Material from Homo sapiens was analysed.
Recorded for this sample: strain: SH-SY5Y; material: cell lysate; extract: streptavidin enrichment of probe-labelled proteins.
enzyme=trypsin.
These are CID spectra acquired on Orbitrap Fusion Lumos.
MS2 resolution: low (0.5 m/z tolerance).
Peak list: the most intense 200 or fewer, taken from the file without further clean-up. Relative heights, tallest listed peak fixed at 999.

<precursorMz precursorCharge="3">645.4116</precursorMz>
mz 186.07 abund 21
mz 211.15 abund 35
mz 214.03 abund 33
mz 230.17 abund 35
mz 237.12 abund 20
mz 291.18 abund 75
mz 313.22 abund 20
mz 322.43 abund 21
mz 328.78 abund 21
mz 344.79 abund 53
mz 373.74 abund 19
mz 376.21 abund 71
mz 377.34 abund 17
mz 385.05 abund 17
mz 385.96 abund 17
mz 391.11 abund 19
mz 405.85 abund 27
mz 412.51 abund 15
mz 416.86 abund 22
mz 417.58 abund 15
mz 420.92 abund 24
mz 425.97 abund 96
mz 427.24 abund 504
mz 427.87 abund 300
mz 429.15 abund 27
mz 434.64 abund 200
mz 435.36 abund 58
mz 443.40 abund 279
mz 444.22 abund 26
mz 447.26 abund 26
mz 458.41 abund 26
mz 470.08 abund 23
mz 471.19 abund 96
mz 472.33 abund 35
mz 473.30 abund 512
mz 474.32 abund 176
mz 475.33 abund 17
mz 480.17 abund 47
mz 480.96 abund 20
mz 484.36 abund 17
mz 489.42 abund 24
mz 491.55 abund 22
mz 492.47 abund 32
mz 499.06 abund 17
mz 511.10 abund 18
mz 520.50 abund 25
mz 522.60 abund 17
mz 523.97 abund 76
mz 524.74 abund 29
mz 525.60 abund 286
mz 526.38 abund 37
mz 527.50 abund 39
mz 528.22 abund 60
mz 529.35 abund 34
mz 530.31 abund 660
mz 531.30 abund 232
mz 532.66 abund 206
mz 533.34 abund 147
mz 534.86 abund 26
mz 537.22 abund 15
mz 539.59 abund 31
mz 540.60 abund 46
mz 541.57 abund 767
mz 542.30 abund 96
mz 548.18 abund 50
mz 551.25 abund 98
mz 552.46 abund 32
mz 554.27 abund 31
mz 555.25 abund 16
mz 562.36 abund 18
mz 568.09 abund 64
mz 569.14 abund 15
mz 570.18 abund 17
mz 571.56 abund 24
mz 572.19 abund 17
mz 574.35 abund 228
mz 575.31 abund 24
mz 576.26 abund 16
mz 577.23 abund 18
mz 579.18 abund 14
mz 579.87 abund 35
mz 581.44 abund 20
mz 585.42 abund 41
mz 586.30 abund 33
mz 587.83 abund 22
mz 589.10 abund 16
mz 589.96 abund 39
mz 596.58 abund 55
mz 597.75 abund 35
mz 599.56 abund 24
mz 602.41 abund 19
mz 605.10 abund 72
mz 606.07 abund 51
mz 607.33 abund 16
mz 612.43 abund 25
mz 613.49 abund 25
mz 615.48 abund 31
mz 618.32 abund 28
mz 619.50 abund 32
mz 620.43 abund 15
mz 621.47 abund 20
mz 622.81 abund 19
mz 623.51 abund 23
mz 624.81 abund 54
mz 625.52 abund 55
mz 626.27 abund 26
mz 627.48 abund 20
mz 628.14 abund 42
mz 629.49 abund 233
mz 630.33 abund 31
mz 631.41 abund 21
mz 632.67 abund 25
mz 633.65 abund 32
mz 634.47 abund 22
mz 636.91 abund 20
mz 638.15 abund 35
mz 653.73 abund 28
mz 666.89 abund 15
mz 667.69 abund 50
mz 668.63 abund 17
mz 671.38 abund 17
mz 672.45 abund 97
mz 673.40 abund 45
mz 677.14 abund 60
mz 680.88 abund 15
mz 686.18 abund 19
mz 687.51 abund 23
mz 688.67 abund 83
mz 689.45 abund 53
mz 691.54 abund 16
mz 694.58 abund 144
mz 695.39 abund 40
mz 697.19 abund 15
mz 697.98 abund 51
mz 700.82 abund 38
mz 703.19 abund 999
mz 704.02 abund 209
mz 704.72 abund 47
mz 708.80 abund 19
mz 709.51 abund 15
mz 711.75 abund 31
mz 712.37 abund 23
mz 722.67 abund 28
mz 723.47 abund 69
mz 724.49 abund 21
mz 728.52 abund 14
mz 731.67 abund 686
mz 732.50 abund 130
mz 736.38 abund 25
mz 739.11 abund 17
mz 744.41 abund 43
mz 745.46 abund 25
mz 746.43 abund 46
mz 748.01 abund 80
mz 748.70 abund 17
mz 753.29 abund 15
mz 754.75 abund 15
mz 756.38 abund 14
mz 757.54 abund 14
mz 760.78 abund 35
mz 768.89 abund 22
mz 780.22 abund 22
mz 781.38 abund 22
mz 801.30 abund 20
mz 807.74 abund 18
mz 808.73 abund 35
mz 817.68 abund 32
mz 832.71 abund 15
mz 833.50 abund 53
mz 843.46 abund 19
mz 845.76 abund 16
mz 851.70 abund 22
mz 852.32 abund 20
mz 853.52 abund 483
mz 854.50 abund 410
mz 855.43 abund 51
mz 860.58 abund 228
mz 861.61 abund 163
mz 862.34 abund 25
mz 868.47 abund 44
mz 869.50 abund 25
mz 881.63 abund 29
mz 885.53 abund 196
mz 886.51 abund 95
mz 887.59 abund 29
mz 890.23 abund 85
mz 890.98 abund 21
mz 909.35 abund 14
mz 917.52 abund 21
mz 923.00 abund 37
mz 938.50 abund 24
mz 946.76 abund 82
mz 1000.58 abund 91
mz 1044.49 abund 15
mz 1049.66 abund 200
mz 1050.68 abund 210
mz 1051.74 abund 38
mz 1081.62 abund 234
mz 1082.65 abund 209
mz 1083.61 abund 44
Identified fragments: [(376.21, "y1 +K[TMT6plex]"), (473.30, "y2 +P"), (530.31, "y3 +G"), (853.52, "y6 +PLI"), (427.24, "y6²⁺"), (1049.66, "y8 +PV"), (525.60, "y8²⁺"), (574.35, "y12³⁺"), (214.03, "b2 +NV"), (528.22, "b5 +SNL"), (885.53, "b6 +K[TMT6plex]"), (443.40, "b6²⁺"), (1081.62, "b8 +PV"), (541.57, "b8²⁺"), (703.19, "b11²⁺ +PLI"), (731.67, "b12²⁺ +G"), (186.07, "a2"), (377.34, "y1 isotope"), (474.32, "y2 isotope"), (531.30, "y3 isotope"), (886.51, "b6 isotope")]
Possible peptides:
* NVSNLK[TMT6plex]PVPLIGPK[TMT6plex] (prob. 99%)
Modified residues: a TMT 6/10/11-plex tag on K6 and a TMT 6/10/11-plex tag on K14 | Precursor error: -0.0 ppm | Backbone bonds with an ion: 7 of 13 | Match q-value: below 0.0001 | Protein: Saccharopine dehydrogenase-like oxidoreductase (SCCPDH, Q8NBX0) | Position in protein: 215-228 | Organism: Homo sapiens | Precursor neutral mass: 1933.213 Da | Residues the ladder does not order: N1-V2, S3-L5, P7-V8, P9-I11